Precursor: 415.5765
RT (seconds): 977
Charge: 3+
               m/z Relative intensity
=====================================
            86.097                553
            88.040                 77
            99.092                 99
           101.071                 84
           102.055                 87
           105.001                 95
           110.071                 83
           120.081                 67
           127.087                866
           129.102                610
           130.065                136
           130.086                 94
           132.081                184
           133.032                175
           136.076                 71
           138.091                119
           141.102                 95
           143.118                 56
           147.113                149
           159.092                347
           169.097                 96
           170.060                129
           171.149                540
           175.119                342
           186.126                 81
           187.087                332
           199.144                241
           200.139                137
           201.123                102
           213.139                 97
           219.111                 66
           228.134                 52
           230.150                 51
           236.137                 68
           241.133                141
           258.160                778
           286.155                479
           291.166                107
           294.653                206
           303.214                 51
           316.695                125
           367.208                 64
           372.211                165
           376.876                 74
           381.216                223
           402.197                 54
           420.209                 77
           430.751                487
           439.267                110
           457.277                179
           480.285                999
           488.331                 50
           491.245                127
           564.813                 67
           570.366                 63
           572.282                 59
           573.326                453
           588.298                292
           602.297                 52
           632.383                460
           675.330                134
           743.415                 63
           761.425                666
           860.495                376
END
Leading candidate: VWVVEGSK(cam)KR
Reliability: fairly confident, 85%
PTMs: carbamidomethylation on K8 | Elemental formula: C56H93N17O15 | Calculated monoisotopic mass: 1243.7037 Da | Bond coverage: 8 of 9 | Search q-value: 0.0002 | Measured neutral mass: 1243.708 Da | Residues the ladder does not order: G6-S7
Interpreted peaks:
- 480.285: y8^2
- 258.160: a2
- 761.425: y6
- 171.149: int(VV-CO)
- 430.751: y7^2
- 286.155: b2
- 632.383: y5
- 573.326: y9^2
- 860.495: y7
- 159.092: immonium W
- 175.119: y1
- 199.144: int(VV)
- 381.216: y6^2
- 372.211: y6-H2O^2
- 316.695: y5^2
- 102.055: immonium E
- 564.813: y9-NH3^2
- 367.208: b3-H2O
- 743.415: y6-H2O
- 303.214: y2
- 488.331: y3

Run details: Sample conditions: method: data-dependent acquisition. Enzyme used for proteolysis: trypsin. Ion dissociation was performed by HCD.